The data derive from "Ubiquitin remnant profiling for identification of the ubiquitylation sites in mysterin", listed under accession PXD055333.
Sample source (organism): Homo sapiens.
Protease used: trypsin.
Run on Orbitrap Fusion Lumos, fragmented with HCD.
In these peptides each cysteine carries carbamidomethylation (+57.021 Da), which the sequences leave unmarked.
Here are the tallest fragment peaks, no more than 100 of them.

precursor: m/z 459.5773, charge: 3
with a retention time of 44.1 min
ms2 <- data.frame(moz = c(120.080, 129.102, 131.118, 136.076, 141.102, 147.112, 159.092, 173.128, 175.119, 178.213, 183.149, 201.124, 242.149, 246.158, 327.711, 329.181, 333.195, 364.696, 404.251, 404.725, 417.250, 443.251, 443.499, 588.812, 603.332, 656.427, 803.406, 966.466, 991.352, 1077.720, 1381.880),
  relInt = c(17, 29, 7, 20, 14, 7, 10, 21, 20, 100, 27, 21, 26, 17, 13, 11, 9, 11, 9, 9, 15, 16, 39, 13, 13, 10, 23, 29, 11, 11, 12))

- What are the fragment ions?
  175.119  y1 +R
246.158  y2 +A
803.406  y6
966.466  y7 +Y
588.812  y9^2 +PI
201.124  b2 +IS
173.128  a2
136.076  imm. Y

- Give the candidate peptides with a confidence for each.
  {"ISPIYGK[+114.0429]EEAR": 0.99}

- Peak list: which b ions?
  b2.

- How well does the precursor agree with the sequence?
  Using the theoretical m/z of 459.5771, one obtains an error of +0.4 ppm.